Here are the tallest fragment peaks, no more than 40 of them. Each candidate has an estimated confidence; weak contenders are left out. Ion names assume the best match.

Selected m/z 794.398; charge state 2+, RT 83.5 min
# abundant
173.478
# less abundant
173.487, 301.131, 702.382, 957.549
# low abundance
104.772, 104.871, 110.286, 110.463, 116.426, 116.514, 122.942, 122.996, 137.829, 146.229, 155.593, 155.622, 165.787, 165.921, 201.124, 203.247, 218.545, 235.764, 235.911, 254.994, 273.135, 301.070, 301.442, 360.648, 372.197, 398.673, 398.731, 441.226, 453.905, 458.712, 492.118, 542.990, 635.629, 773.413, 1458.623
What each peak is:
201.124 → a2
702.382 → y6
773.413 → y7
957.549 → y9
Suggested sequence: DIDDATALAVEDAIR
Chance of being right: 60%

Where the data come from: Organism: Nitratidesulfovibrio vulgaris str. Hildenborough. Conditions of this sample: strain: Hildenborough DSM 644; material: whole cell pellet; treatment: no sulfamethoxazole; dose: 0 µM; medium: hydrogen, acetate, sulfate; time: day 31, late stationary phase; extract: tryptic digest of crude extract. Proteins were cut into peptides with trypsin. The fragmentation method was HCD, and the measurements were made on Orbitrap Fusion.